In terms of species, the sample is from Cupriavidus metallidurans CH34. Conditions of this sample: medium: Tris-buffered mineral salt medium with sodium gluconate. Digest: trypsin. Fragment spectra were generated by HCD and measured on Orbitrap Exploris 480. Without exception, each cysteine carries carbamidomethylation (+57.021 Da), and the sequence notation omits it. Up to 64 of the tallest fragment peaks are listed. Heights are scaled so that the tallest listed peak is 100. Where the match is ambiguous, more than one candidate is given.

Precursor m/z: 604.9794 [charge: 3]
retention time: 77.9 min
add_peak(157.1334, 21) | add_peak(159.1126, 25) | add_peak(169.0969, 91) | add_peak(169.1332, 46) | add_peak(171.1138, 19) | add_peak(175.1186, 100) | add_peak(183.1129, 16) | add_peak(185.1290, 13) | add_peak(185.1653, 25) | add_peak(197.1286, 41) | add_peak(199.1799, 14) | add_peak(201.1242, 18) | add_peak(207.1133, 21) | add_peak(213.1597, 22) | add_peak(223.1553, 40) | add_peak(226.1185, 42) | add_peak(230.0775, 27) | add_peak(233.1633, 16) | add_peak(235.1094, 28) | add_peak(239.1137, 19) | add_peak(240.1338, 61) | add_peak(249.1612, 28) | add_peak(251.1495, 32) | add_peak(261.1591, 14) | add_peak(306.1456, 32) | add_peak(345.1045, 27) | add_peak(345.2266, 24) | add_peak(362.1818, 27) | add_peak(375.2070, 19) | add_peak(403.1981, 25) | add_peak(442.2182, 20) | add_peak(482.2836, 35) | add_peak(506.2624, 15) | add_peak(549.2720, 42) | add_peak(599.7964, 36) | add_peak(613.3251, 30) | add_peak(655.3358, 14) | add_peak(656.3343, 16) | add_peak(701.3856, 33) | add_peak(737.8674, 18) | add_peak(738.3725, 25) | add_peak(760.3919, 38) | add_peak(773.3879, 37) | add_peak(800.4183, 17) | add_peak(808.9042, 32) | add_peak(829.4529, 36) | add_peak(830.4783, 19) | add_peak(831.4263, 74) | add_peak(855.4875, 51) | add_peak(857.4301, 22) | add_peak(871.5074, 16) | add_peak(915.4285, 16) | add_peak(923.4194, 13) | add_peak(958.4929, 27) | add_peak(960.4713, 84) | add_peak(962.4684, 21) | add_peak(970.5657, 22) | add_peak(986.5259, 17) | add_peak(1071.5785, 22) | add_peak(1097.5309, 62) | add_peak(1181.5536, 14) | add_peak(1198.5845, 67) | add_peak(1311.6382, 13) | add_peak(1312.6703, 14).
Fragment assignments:
y(1): 175.1186
y(3): 345.2266
y(4): 482.2836
y(5): 613.3251
y(6): 760.3919
y(7): 831.4263
y(8): 960.4713
y(9): 1097.5309
y(9)²⁺: 549.2720
y(10): 1198.5845
y(10)²⁺: 599.7964
y(11)²⁺: 656.3343
y(12)²⁺: 737.8674
y(13)²⁺: 773.3879
y(14)²⁺: 808.9042
y(15)²⁺: 857.4301
b(2): 197.1286
y(10)-NH3: 1181.5536
a(2): 169.1332
internal-PA: 169.0969
internal-GL: 171.1138
internal-AY-CO: 207.1133
internal-AY: 235.1094
internal-TH: 239.1137
internal-PAA: 240.1338
internal-AAY: 306.1456
internal-PAAY: 403.1981
y(12)²⁺ iso1: 738.3725
Sequence: VPAAYITHEAFMHGLR
Chance of being right: 99%
Next best: n/a
Chemical formula: C83H125N23O21S
Matched intensity: 58%
Bond coverage: 14 of 15
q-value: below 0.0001
Protein's organism: Cupriavidus metallidurans
Stretches of unproven order: G14-L15